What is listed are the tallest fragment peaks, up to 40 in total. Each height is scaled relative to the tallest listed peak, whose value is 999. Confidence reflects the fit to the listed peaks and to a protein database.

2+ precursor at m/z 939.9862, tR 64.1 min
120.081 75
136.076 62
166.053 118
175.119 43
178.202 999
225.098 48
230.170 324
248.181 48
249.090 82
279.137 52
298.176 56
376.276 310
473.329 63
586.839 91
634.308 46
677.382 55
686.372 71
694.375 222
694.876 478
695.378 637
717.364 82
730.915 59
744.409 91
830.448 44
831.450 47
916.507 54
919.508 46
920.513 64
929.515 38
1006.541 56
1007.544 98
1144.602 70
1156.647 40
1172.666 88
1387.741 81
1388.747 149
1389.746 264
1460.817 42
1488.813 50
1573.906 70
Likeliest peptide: TM[Oxidation]LFNIHSLEWDK[TMT6plex]
Confidence: moderate, 75%
Lower-ranked matches: anything else - very low, 25%
Labelled peaks: [(120.081, "Imm-F"), (230.170, "tag ion"), (249.090, "b2"), (298.176, "b3-CH4SO"), (376.276, "y1"), (677.382, "y3"), (919.508, "y5"), (1006.541, "y6")]

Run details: Species: Mus musculus. Sample details: run type: fraction series; material: liver; genotype: Hlcs floxed; time: 24 h fasted; tmt mix: eGFP-injected control and iCre-injected Hlcs liver knockout; fraction: 5. Cleaved with trypsin. Fragmentation by HCD; spectra measured on Orbitrap Fusion Lumos.